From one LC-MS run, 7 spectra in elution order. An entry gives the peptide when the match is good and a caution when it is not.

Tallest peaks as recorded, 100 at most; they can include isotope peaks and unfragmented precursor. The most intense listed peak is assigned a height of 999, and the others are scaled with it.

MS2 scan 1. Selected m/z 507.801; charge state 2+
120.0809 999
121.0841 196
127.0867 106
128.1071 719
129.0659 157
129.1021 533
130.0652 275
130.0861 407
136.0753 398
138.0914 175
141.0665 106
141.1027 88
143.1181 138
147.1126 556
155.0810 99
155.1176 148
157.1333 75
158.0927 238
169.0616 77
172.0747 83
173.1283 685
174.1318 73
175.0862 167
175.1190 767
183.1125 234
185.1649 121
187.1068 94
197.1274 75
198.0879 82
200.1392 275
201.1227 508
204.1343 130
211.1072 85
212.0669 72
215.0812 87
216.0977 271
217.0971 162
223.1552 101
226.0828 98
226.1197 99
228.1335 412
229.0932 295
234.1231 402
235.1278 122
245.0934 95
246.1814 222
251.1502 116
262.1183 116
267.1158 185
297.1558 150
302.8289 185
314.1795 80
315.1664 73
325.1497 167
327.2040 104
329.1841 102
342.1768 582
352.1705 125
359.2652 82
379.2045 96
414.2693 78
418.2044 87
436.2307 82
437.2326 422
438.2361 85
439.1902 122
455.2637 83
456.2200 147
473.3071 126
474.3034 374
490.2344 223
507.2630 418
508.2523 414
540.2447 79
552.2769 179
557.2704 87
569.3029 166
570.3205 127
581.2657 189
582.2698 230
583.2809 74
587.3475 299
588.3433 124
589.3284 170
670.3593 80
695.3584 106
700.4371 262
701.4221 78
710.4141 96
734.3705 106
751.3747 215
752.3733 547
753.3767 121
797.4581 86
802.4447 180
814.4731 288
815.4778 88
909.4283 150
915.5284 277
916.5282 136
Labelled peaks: y1-H2O at 129.1021, y1-NH3 at 130.0861, y1 at 147.1126, a2 at 173.1283, a2 isotope at 174.1318, b2-H2O at 183.1125, b2 at 201.1227, y2 at 246.1814, b3-H2O at 297.1558, b3 at 315.1664, internal NLV at 327.2040, internal TNL at 329.1841, internal NLN at 342.1768, y3 at 359.2652, internal LNNL at 455.2637, internal NLNN at 456.2200, y4 at 473.3071, y5-NH3 at 570.3205, y5 at 587.3475, y6 at 700.4371, y7-NH3 at 797.4581, y7 at 814.4731, y7 isotope at 815.4778, y8 at 915.5284, y8 isotope at 916.5282
Top candidate: VTNLNNLVK (confidence 0.99)

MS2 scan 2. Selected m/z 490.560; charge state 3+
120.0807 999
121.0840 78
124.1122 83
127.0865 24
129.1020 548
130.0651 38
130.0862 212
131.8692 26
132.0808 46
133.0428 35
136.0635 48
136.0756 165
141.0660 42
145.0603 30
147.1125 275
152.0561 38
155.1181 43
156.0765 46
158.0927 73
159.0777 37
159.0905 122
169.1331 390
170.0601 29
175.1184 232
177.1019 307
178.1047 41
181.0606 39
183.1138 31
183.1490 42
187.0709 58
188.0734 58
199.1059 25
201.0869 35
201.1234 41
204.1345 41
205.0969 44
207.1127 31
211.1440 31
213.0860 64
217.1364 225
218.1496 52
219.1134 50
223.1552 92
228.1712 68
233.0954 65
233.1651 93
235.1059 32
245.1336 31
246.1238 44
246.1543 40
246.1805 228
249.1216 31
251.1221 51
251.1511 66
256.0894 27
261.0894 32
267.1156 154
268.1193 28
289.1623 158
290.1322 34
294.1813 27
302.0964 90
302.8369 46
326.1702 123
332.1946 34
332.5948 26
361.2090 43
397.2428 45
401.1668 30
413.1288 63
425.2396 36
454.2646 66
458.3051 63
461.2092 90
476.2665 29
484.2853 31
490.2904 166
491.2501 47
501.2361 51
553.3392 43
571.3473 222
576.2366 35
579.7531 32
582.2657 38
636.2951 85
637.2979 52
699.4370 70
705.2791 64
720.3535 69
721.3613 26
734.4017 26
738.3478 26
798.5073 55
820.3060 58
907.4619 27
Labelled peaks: imm F at 120.0807, imm F isotope at 121.0840, y1-NH3 at 158.0927, y1 at 175.1184, a2 at 177.1019, a2 isotope at 178.1047, b2 at 205.0969, y2 at 289.1623, internal EN(deam)G at 302.0964, y4 at 461.2092, y5 at 576.2366, y6 at 705.2791, y7 at 820.3060
Top candidate: GFGFIKDEN(deam)GDNR (confidence 0.85)

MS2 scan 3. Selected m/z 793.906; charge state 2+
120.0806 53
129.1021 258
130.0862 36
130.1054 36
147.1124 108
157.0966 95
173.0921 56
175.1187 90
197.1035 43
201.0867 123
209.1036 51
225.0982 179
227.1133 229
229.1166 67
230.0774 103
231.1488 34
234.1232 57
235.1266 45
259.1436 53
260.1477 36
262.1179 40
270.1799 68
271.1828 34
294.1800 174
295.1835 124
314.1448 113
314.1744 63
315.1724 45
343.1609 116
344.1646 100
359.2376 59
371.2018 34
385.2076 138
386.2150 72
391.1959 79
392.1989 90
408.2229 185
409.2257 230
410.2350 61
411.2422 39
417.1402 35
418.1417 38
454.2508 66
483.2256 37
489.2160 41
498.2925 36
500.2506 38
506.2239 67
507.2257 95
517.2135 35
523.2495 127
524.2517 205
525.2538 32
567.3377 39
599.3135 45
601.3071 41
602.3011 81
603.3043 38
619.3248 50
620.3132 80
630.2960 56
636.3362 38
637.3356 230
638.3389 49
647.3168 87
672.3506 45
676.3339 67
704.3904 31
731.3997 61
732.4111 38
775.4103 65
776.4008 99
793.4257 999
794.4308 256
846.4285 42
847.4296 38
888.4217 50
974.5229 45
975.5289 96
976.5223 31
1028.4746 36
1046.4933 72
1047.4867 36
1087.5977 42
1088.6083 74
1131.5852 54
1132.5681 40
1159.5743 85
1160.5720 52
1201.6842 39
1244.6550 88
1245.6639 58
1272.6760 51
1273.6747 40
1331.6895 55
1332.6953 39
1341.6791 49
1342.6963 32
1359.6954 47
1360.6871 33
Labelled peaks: y2-H2O at 209.1036, y2 at 227.1133, y3 at 314.1448, y4-H2O at 409.2257, b6 at 672.3506, b8 at 888.4217, b10-H2O at 1028.4746, b10 at 1046.4933, a11 at 1131.5852, b11 at 1159.5743, b11 isotope at 1160.5720, a12 at 1244.6550, a12 isotope at 1245.6639, b12 at 1272.6760, b12 isotope at 1273.6747, a13 at 1331.6895, a13 isotope at 1332.6953, b13-H2O at 1341.6791, b13 at 1359.6954, b13 isotope at 1360.6871
Top candidate: RVVMGESEGTLISHA at M+1 (confidence 0.99)

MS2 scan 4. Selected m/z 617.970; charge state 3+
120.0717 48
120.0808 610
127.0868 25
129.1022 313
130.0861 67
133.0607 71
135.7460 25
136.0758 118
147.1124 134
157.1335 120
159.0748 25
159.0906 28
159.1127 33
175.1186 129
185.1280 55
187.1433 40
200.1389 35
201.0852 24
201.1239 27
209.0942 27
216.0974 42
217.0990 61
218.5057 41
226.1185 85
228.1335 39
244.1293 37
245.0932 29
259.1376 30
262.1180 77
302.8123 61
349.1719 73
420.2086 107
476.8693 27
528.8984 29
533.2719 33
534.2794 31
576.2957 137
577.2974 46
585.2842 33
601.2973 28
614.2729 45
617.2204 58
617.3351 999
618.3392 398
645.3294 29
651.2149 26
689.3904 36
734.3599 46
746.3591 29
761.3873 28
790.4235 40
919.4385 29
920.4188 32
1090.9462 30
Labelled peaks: imm F at 120.0808, y1-H2O at 129.1022, y1-NH3 at 130.0861, y1 at 147.1124, internal AS at 159.0748, internal NL-CO at 200.1389, internal NL at 228.1335, y2-H2O at 244.1293, b2-NH3 at 245.0932, b2 at 262.1180, y3 at 349.1719, y4 at 420.2086, y6 at 576.2957, y6 isotope at 577.2974, b5-NH3 at 601.2973, y7 at 689.3904, y8 at 790.4235
Top candidate: FNLDKVDN(deam)DTLGVASDK (confidence 0.90)

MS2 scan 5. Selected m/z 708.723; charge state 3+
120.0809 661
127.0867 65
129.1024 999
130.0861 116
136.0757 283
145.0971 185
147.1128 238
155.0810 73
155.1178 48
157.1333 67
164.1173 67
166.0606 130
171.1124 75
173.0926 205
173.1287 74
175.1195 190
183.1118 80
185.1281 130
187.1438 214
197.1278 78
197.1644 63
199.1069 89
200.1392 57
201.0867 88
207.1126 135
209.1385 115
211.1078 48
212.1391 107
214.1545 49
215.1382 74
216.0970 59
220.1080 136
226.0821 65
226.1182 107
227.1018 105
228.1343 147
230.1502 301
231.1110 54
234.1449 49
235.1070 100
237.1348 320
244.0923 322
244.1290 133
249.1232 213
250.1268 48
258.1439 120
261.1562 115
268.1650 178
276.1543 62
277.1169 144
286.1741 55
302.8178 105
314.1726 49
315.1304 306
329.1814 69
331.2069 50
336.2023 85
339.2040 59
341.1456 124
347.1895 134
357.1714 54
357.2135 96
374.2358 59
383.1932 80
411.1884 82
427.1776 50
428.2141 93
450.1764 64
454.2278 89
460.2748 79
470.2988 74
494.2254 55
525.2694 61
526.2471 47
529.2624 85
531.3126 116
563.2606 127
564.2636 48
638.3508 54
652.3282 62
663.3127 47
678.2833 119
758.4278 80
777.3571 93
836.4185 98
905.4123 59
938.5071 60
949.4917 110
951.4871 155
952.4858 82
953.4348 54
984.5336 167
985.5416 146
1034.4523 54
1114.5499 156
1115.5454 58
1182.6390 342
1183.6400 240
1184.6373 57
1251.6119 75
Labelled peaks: y1-H2O at 129.1024, y1-NH3 at 130.0861, a2 at 145.0971, y1 at 147.1128, b2-H2O at 155.0810, b2 at 173.0926, y2-H2O at 258.1439, b3-H2O at 268.1650, y2 at 276.1543, b3 at 286.1741, internal EAL at 314.1726, internal NEA at 315.1304, y3-H2O at 329.1814, internal PEN at 341.1456, y3 at 347.1895, b4-NH3 at 383.1932, internal INEA at 428.2141, internal PENI at 454.2278, y4 at 460.2748, internal PENIA at 525.2694, b5 at 529.2624, y5 at 531.3126, internal PENIAL at 638.3508, internal PTPENI at 652.3282, y7 at 758.4278, y9 at 984.5336, y9 isotope at 985.5416, y11 at 1182.6390, y11 isotope at 1183.6400, y11 2nd isotope at 1184.6373
Top candidate: ATINEALTKPTPENIALAEK (confidence 0.99)

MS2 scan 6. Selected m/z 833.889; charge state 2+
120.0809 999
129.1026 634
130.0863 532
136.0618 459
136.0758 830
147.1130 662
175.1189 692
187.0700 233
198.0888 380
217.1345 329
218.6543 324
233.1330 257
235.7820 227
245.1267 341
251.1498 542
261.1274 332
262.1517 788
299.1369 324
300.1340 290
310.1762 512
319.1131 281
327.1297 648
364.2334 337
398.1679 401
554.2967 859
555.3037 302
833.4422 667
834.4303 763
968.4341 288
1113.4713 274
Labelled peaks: imm F at 120.0809, y1-H2O at 129.1026, y1-NH3 at 130.0863, imm Y at 136.0758, y1 at 147.1130, internal GE at 187.0700, b2 at 198.0888, internal PF-CO at 217.1345, internal PF at 245.1267, a3 at 299.1369, y2 at 310.1762, b3 at 327.1297, b4 at 398.1679, y4 at 554.2967, y4 isotope at 555.3037, b10 at 1113.4713
Top candidate: (+26)-NGEAFHTGC(cam)IPFYK (confidence 0.40)

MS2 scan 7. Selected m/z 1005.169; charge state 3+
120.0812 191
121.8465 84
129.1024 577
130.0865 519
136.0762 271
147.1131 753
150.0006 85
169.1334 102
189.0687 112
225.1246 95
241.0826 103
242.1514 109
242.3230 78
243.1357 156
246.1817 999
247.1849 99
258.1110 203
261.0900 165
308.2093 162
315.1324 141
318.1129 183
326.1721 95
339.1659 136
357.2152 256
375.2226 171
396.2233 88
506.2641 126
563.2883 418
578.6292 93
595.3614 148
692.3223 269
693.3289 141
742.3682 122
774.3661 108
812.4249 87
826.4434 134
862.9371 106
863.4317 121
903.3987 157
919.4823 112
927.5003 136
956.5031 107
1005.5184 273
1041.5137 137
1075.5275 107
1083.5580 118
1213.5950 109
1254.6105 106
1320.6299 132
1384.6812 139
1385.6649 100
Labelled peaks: nothing assigned
Top candidate: unassigned

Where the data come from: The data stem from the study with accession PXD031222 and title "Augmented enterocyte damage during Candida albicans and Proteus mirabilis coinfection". Organisms in this study: Candida albicans and Proteus mirabilis HI4320. The study asks why coinfection of enterocytes with Candida albicans and Proteus mirabilis causes more host cell damage than either microbe alone. For proteomics, P. mirabilis was grown in plain cell culture medium (KBM) or in Candida-conditioned KBM (CCM) for 5 h. Bacterial pellets (proteome) and supernatants (secretome) were analysed to compare hemolysin HpmA abundance. Sample conditions: strain: HI4320; medium: KBM cell culture medium; treatment: none (unconditioned medium); time: 5 h. The proteins were cleaved with trypsin. Analysis was carried out on Q Exactive HF.